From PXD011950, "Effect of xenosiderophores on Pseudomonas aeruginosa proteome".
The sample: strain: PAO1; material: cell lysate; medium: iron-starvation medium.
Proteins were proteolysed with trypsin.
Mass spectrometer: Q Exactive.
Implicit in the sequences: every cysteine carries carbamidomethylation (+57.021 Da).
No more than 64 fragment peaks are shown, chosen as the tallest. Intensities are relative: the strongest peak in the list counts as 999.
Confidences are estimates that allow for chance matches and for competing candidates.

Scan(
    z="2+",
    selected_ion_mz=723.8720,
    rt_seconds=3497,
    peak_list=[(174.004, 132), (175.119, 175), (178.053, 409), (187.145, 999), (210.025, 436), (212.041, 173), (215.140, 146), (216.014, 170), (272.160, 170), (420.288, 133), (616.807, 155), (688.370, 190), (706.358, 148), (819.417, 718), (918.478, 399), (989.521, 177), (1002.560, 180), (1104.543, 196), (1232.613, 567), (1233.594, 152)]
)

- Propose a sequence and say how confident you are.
  #1 TLGADAVMSNSPRK - 99%

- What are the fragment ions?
  y6+ at 688.370, y7+ at 819.417, y8+ at 918.478, y9+ at 989.521, y10+ at 1104.543, y12+ at 1232.613, y12++ at 616.807, b2+ at 215.140, b3+ at 272.160, a2+ at 187.145

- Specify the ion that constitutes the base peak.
  The peak at m/z 187.145 is the ion a2+, which here means the first 2 residues (TL), charge 1+, minus CO.

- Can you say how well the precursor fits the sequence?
  The theoretical value, m/z 723.8721, yields a relative error of -0.1 ppm.

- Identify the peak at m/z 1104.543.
  m/z 1104.543 = y10+; the last 10 residues (DAVMSNSPRK), charge 1+.

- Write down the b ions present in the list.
  b2 and b3.